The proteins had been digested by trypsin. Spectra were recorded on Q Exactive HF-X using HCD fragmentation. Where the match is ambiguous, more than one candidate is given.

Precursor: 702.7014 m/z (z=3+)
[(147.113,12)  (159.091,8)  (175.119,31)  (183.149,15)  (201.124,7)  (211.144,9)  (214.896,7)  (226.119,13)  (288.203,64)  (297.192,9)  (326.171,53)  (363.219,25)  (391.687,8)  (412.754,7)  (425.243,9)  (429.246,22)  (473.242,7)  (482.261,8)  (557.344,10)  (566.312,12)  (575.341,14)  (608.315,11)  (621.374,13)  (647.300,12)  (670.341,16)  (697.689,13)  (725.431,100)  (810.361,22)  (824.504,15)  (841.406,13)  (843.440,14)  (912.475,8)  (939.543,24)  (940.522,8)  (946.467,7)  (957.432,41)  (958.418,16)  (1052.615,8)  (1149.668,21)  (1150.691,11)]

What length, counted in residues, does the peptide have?
19 residues long.

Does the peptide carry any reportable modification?
No modifications to list.

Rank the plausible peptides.
TSDKNTYFPLDVPAKGPQK [very high]

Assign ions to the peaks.
y1 = 147.113 | y4 = 429.246 | y5 = 557.344 | y7 = 725.431 | y7 2+ = 363.219 | y8 = 824.504 | y8 2+ = 412.754 | y10 = 1052.615 | y11 = 1149.668 | y11 2+ = 575.341 | b6 = 647.300 | b7 = 810.361 | b8 = 957.432 | int. PL-CO = 183.149 | int. PL = 211.144 | int. PQ = 226.119 | int. PAK = 297.192 | int. PLD = 326.171 | int. PLDV = 425.243 | int. FPLD = 473.242

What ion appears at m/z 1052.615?
Peak at m/z 1052.615, assigned y10: the last 10 residues (LDVPAKGPQK), charge 1+.